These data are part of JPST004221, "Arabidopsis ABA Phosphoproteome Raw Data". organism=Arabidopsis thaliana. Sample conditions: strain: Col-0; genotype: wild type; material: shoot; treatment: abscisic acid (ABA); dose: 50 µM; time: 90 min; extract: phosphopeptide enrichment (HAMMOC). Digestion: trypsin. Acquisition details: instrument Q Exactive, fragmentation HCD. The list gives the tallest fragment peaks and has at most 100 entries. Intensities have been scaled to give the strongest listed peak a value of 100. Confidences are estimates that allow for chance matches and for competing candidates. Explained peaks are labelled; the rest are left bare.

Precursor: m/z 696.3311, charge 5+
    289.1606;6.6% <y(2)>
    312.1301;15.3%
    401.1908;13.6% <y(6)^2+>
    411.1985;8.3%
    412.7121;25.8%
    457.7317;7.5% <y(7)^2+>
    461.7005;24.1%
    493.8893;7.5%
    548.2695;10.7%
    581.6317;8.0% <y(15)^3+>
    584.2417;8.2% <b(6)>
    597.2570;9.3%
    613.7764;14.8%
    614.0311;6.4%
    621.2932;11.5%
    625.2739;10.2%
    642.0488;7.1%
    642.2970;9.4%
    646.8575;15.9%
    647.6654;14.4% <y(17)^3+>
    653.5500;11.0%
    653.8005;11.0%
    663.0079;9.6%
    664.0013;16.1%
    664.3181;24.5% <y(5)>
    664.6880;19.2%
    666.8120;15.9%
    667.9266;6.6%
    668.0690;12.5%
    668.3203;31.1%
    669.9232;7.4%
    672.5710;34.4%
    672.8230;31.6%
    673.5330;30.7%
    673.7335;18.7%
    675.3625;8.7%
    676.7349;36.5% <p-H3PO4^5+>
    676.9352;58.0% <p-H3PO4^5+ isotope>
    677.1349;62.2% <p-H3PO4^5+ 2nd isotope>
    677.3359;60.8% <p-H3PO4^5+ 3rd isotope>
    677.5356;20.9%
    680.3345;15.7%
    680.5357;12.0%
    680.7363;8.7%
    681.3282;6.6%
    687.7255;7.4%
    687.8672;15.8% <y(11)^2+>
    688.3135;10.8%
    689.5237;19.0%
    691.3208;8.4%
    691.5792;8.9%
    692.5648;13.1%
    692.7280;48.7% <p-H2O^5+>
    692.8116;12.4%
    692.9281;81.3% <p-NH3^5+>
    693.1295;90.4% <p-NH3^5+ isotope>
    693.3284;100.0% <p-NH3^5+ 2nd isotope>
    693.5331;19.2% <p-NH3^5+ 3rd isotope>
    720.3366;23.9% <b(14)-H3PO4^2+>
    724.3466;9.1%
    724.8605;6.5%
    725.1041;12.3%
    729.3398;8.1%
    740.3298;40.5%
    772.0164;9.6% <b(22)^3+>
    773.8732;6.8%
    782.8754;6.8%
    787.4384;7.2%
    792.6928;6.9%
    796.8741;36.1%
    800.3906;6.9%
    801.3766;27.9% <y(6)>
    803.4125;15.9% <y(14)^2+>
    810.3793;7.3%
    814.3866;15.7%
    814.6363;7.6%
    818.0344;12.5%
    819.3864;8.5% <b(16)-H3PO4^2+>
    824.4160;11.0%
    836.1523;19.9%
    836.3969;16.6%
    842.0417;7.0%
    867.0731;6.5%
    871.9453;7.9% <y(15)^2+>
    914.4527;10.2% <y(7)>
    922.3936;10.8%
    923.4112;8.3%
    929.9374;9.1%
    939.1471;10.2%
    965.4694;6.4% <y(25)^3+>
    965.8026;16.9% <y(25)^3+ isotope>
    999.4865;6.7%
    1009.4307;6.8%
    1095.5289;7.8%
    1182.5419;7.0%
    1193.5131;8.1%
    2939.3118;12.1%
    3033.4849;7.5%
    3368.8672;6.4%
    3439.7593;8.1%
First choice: HSGSNTPFS(ph)SRPTTPTHGSSPIHLLHNFNNR (15%); HSGSNT(ph)PFSSRPTTPTHGSSPIHLLHNFNNR (15%); HS(ph)GSNTPFSSRPTTPTHGSSPIHLLHNFNNR (15%); HSGSNTPFSSRPTT(ph)PTHGSSPIHLLHNFNNR (15%)
These differ only in where the modification sits.